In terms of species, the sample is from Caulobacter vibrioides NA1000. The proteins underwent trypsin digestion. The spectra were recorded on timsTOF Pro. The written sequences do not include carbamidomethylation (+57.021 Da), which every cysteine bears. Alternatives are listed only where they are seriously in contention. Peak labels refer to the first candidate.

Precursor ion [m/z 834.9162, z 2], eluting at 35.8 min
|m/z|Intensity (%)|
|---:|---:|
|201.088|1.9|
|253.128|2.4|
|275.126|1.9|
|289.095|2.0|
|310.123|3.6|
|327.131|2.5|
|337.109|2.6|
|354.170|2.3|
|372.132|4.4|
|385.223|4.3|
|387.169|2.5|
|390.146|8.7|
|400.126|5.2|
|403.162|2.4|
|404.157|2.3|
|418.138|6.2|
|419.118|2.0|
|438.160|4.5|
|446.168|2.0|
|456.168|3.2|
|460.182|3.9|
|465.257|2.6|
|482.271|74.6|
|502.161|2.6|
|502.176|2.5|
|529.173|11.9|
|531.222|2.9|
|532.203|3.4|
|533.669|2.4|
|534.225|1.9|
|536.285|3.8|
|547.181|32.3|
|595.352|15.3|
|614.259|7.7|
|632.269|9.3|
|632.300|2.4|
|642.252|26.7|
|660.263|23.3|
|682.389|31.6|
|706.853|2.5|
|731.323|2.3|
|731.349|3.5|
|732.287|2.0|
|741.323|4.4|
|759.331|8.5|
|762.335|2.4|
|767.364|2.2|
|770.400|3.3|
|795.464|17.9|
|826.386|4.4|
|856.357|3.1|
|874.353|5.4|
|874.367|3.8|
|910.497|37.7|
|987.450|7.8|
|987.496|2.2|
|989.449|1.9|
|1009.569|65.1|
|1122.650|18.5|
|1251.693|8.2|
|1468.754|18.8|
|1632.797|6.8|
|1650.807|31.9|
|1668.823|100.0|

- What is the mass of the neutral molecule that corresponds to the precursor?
  In daltons, 1667.818, from (m/z − 1.00728) × 2.

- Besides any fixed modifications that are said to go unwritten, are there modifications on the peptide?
  No, there is none to report.

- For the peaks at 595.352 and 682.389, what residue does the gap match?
  The residue matching the gap of 87.037 is serine (S), residue mass 87.032.

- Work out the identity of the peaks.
  y3 at 385.223; y4 at 482.271; y5 at 595.352; y6 at 682.389; y7 at 795.464; y8 at 910.497; y9 at 1009.569; y10 at 1122.650; y11 at 1251.693; y13 at 1468.754; y14^2+ at 770.400; b2 at 201.088; b4 at 418.138; b5 at 547.181; b6 at 660.263; b7 at 759.331; b8 at 874.367; b9 at 987.450; b4-H2O at 400.126; b5-H2O at 529.173; b6-H2O at 642.252; b7-H2O at 741.323; b8-H2O at 856.357; a4 at 390.146; a6 at 632.269; precursor at 1668.823; int AGC at 289.095; int CEI at 403.162

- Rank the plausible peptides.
    EAGCEIVDISLPHTK: 99%

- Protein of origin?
  Glutamyl-tRNA(Gln) amidotransferase subunit A (gatA, B8GZJ5), residues 292 to 306.

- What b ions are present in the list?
  b2, b4, b5, b6, b7, b8 and b9.

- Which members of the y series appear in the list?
  y3, y4, y5, y6, y7, y8, y9, y10, y11, y13 and y14.